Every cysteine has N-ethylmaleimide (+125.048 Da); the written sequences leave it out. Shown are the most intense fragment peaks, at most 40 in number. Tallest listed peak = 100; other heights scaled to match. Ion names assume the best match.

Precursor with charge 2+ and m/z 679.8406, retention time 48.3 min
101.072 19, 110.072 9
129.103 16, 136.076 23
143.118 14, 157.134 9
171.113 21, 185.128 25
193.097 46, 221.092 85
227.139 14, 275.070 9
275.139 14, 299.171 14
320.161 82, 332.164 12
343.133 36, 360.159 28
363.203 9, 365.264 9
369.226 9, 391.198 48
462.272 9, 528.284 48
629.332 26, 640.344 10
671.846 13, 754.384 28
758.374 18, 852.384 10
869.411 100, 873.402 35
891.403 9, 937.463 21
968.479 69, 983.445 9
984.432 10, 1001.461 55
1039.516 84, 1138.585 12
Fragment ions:
* 185.128 = y1 +R[+10.0083]
* 299.171 = y2 +N
* 640.344 = y5 +NNL
* 754.384 = y6 +N
* 869.411 = y7 +D
* 968.479 = y8 +V
* 1039.516 = y9 +A
* 1138.585 = y10 +V
* 221.092 = b2 +GY
* 320.161 = b3 +V
* 391.198 = b4 +A
* 852.384 = y7-NH3
* 193.097 = a2
* 363.203 = a4
* 143.118 = internal-VA-CO
* 171.113 = internal-VA
* 136.076 = immonium Y
Matches:
1. GYVAVDNNNLNR[+10.0083], 99%
Molecular formula: C50[13C]6H89N15[15N]4O20 | Calculated monoisotopic mass: 1357.6614 Da | Matched intensity: 61% | Order not fixed by the main ion series: G1-Y2, N8-L10

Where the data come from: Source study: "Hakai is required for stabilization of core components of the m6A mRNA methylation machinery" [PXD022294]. In terms of species, the sample is from Drosophila melanogaster. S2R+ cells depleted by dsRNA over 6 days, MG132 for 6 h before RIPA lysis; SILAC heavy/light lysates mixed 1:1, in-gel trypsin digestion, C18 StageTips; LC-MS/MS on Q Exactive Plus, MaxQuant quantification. Digestion enzyme: trypsin. The fragmentation method was HCD, and the measurements were made on Q Exactive Plus.